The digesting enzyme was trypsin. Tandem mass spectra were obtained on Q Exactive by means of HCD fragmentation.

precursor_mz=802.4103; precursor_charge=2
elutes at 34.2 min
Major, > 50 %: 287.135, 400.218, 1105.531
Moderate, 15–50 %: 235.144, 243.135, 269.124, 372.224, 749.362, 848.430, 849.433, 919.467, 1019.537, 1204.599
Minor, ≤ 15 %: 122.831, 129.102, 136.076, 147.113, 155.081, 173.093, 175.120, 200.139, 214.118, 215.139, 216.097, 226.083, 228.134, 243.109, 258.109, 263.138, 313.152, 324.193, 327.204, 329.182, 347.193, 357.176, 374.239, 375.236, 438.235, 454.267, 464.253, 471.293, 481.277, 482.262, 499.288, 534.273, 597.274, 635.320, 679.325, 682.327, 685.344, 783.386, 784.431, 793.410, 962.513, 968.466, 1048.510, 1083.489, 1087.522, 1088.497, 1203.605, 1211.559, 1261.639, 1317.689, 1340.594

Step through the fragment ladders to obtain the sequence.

From precursor m/z 802.4103 and charge 2+, the neutral mass comes to 1602.806 Da.

From a start of water plus a proton (19.018), the y ions read from the C-terminal end:
y1 147.113: +128.095 = K
y3 374.239: +227.126 = a gap that fits A + R, or L/I + N, or Q + V (order open)
y4 534.273: +160.034 = C(+57.02)
y5 635.320: +101.047 = T
y6 749.362: +114.042 = N
y7 848.430: +99.068 = V
y8 919.467: +71.037 = A
y9 1048.510: +129.043 = E
y10 1105.531: +57.021 = G
y11 1204.599: +99.068 = V
y12 1317.689: +113.090 = L/I
MH+ exceeds the last y ion by 286.12, corresponding to an open gap

Here is the b series, read from the N-terminus and starting from a proton (1.007):
b2 173.093: +172.086 = a gap that fits A + T (order open)
b3 287.135: +114.042 = N
b4 400.218: +113.083 = L/I
b5 499.288: +99.070 = V

So far the sequence reads [172.086]NLVGEAVNTC[+57.0215][227.126]K, with masses in place of the unread parts. I and L are not distinguished.

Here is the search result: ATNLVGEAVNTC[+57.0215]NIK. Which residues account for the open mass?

172.086 = AT (calculated 172.085)
227.126 = NI (calculated 227.127)
The whole peptide comes to 1602.804 Da, against 1602.806 measured.

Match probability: 99%
Matched peaks: 129.102 = y1-H2O | 147.113 = y1 | 155.081 = b2-H2O | 173.093 = b2 | 200.139 = int NL-CO | 214.118 = int VN | 216.097 = int TN | 228.134 = int NL | 258.109 = int GEA | 269.124 = b3-H2O | 287.135 = b3 | 327.204 = int NLV | 329.182 = int TNL | 357.176 = int VGEA | 372.224 = a4 | 374.239 = y3 | 400.218 = b4 | 471.293 = a5 | 481.277 = b5-H2O | 482.262 = b5-NH3 | 499.288 = b5 | 534.273 = y4 | 635.320 = y5 | 749.362 = y6 | 793.410 = precursor-H2O++ | 848.430 = y7 | 919.467 = y8 | 1048.510 = y9 | 1087.522 = y10-H2O | 1088.497 = y10-NH3 | 1105.531 = y10 | 1204.599 = y11 | 1317.689 = y12